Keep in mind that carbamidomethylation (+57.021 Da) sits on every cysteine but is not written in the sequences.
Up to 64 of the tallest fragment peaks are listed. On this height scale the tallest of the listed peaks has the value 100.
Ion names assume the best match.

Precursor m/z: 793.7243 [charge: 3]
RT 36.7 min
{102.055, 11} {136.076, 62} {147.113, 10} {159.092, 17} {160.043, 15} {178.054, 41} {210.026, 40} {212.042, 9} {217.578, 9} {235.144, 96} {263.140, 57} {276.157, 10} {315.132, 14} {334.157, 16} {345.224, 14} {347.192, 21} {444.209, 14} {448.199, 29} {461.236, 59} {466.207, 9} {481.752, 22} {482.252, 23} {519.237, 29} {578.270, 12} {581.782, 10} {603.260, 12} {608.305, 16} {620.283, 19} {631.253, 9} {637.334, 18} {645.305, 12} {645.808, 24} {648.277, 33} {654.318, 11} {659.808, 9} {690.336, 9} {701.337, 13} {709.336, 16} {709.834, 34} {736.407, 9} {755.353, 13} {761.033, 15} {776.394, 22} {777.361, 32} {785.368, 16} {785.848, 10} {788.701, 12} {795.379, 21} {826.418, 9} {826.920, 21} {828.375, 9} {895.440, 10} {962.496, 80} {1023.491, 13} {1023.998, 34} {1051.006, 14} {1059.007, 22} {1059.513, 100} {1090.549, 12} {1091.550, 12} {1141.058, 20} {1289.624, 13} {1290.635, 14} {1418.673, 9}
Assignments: 345.22 = y(3), 637.33 = y(5), 736.41 = y(6), 962.50 = y(8), 481.75 = y(8)²⁺, 1090.55 = y(9), 826.42 = y(14)²⁺, 1023.49 = y(18)²⁺, 1059.01 = y(19)²⁺, 263.14 = b(2), 1289.62 = b(12), 645.31 = b(12)²⁺, 709.34 = b(13)²⁺, 235.14 = a(2), 690.34 = int(PHQAQQ), 102.06 = imm E, 136.08 = imm Y, 482.25 = y(8)²⁺ M+1, 1091.55 = y(9) M+1, 1290.64 = b(12) M+1
ID: VYAGAEHPHQAQQPEVYELRG
P(correct): 0.90
PTMs: none | Molecular formula: C105H155N31O33 | Precursor mass error: +4.5 ppm | Bond coverage: 8 of 20 | Protein match: Large ribosomal subunit protein uL13 (rplM, A0ABT6T9B7) | Order not shown by the fragments: V1-Y2, G4-H7, P8-Q12, P14-E15, Y17-E18, L19-G21

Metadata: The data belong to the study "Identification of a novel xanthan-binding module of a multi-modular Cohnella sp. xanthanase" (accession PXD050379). The sample was sourced from Cohnella sp. Recorded for this sample: strain: 56 VKM B-36720; genome: JAZDQE000000000; material: culture supernatant (secretome); extract: in-gel tryptic digest. Proteins were digested with trypsin. The peptide ions were fragmented by HCD; the mass spectrometer was Q Exactive HF.